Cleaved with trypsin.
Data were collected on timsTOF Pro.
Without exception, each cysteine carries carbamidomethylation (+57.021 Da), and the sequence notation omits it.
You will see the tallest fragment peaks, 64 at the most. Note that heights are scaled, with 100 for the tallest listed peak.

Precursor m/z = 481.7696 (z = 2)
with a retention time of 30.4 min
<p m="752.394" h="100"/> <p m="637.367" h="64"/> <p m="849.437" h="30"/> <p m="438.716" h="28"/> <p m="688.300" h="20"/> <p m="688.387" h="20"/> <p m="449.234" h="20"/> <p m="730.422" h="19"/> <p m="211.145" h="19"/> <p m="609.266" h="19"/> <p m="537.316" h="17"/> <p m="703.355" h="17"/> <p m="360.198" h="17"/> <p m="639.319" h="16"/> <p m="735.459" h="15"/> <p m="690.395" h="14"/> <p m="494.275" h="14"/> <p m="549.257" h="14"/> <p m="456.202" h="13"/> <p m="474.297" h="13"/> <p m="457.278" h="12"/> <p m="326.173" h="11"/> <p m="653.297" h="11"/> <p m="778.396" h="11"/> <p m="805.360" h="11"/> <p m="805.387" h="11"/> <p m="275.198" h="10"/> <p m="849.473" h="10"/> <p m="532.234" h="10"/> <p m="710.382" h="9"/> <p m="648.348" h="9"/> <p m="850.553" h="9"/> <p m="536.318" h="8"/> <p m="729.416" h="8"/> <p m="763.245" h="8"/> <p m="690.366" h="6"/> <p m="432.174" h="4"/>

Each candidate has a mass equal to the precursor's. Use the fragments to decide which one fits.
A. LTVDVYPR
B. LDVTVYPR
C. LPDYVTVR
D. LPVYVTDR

The answer is C. Matched ions (b and y): 1 for A, 1 for B, 6 for C and 3 for D.

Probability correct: 0.99
Matched peaks: 211.145 b2, 326.173 b3, 457.278 y4-NH3, 474.297 y4, 637.367 y5, 752.394 y6, 849.437 y7